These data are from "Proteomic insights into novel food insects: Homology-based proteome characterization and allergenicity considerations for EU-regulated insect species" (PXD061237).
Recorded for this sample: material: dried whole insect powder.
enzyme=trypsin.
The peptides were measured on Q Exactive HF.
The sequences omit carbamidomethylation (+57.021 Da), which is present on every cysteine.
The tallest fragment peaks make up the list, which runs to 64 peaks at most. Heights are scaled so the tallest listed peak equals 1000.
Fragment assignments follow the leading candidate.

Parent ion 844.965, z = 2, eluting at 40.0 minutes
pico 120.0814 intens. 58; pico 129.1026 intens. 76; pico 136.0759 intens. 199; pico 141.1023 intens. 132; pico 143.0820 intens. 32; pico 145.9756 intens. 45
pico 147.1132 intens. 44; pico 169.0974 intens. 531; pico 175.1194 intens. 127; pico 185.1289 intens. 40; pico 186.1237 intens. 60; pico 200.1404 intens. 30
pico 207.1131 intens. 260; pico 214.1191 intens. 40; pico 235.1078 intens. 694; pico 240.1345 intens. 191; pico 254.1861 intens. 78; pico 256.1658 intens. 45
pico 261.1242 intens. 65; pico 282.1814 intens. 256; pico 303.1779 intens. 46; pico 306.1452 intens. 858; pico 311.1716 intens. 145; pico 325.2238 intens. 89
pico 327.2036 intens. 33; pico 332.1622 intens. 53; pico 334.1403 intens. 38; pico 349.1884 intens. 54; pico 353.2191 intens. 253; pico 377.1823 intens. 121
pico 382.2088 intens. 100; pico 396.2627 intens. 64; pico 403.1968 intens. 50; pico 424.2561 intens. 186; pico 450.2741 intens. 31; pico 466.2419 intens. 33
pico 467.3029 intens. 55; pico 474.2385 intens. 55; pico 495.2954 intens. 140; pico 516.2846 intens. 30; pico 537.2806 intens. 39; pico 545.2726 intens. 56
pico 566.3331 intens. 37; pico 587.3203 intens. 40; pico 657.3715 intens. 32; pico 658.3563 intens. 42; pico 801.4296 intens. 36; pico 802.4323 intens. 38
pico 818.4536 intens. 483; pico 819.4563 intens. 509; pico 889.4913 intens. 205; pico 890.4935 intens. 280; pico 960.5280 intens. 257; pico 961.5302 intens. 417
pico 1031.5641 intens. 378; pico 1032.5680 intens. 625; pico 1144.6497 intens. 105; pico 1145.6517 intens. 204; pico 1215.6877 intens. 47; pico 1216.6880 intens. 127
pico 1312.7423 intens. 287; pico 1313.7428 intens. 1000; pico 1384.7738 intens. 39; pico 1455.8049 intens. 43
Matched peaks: 175.12 is y(1)+ +R | 303.18 is y(3)+ +GA | 466.24 is y(4)+ +Y | 537.28 is y(5)+ +A | 818.45 is y(8)+ +PAL | 889.49 is y(9)+ +A | 960.53 is y(10)+ +A | 1031.56 is y(11)+ +A | 516.28 is y(11)++ | 1144.65 is y(12)+ +I | 1215.69 is y(13)+ +A | 1312.74 is y(14)+ +P | 235.11 is b(2)+ +AY | 306.15 is b(3)+ +A | 377.18 is b(4)+ +A | 474.24 is b(5)+ +P | 545.27 is b(6)+ +A | 658.36 is b(7)+ +I | 801.43 is y(8)-NH3+ | 207.11 is a(2)+ | 349.19 is a(4)+ | 141.10 is int(AP-CO) | 143.08 is int(AA) | 169.10 is int(AP) | 185.13 is int(AI) | 214.12 is int(AAA) | 240.13 is int(AAP) | 256.17 is int(AIA) | 282.18 is int(PAI) | 311.17 is int(AAPA) | 327.20 is int(AIAA) | 353.22 is int(APAI) | 403.20 is int(YAAP) | 424.26 is int(PAIAA) | 495.30 is int(PAIAAA) | 136.08 is imm Y | 819.46 is y(8)+ M+1
Putative IDs:
1. AYAAPAIAAAPALAYGAR: very high
Mods: none
Matched intensity: 65%
Observed mass: 1687.915 Da